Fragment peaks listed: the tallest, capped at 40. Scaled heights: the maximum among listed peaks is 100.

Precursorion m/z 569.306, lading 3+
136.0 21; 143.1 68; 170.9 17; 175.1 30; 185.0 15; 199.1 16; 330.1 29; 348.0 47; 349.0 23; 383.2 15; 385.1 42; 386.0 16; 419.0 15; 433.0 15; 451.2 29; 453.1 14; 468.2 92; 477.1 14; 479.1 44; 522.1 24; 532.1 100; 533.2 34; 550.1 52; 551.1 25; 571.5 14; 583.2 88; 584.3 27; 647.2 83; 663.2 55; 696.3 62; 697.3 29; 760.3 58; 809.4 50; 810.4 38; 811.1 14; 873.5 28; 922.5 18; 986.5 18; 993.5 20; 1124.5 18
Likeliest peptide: GIPSYMAILLDM[Oxidation]PLR
Confidence: 99%
Calculated monoisotopic mass: 1704.8943 Da | Share of listed intensity explained: 36% | Cleavages seen: 8 of 14 | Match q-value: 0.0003 | Taxon: Trichodesmium erythraeum | Neutral mass: 1704.896 Da | Order taken from the database: G1-I2, P3-A7, P13-L14
Fragment annotation: y_1 175.1, y_3 385.1, y_4 532.1, y_5 647.2, y_6 760.3, y_7 873.5, y_8 986.5, b_2 170.9, a_2 143.1, immonium Y 136.0, y_3 iso1 386.0, y_4 iso1 533.2

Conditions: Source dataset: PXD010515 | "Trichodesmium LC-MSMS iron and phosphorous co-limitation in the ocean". The sample analysed here came from Trichodesmium erythraeum IMS101. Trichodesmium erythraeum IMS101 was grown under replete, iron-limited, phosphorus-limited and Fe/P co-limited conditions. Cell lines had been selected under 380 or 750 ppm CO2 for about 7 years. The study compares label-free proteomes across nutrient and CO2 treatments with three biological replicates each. Sample details: strain: IMS101. The protease here was trypsin. Spectra were acquired on Orbitrap Fusion. Expect fragment mass errors of up to 0.5 m/z.